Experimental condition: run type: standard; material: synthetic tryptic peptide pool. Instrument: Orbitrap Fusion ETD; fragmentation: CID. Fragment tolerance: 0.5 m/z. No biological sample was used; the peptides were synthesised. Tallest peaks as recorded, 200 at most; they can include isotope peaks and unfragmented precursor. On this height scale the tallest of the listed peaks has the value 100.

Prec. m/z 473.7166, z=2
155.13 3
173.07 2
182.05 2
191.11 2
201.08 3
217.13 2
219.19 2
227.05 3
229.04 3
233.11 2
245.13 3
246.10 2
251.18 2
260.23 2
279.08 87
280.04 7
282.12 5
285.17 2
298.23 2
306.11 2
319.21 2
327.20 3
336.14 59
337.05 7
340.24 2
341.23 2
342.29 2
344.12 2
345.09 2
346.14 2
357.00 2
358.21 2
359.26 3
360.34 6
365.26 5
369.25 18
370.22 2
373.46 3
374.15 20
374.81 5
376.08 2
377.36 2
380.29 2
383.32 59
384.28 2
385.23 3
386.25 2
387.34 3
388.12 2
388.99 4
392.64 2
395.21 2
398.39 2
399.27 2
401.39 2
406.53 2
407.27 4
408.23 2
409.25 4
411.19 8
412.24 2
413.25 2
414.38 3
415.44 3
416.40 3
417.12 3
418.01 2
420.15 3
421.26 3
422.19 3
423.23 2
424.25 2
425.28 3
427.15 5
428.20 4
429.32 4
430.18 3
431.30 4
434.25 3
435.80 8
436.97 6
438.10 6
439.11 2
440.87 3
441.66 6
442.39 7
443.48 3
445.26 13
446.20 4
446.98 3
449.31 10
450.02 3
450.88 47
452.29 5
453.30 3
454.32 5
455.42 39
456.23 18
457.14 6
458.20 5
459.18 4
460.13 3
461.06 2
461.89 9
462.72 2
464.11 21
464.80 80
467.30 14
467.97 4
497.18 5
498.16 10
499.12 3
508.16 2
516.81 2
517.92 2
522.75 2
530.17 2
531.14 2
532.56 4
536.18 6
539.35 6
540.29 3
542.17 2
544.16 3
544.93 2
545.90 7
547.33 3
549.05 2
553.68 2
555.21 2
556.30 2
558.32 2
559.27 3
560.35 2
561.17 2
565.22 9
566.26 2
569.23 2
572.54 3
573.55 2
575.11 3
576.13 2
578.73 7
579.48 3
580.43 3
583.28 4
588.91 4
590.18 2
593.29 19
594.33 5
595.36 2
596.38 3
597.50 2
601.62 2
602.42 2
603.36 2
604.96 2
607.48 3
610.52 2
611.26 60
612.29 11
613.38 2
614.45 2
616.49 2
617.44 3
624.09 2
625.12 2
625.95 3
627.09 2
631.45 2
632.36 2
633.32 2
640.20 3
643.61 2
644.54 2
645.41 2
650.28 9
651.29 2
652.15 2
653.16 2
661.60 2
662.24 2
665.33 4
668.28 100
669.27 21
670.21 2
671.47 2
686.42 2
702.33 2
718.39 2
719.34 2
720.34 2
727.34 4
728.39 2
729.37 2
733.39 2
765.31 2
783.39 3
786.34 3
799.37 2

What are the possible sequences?
GSHESLGPY
Posterior probability: 99%
Also possible: none in contention

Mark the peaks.
* 668.28 = b7
* 279.08 = y2
* 464.80 = p-H2O^2+
* 611.26 = b6
* 383.32 = b8^2+
* 336.14 = y3
* 669.27 = b7 M+1
* 593.29 = b6-H2O
* 445.26 = y8^2+
* 612.29 = b6 M+1
* 449.31 = y4
* 498.16 = b5
* 650.28 = b7-H2O
* 411.19 = b4
* 594.33 = b6-H2O M+1
* 282.12 = b3
* 665.33 = y6
* 499.12 = b5 M+1
* 412.24 = b4 M+1
* 765.31 = b8
* 651.29 = b7-H2O M+1

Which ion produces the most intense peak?
That peak, m/z 668.28, is b7: the first 7 residues (GSHESLG), charge 1+.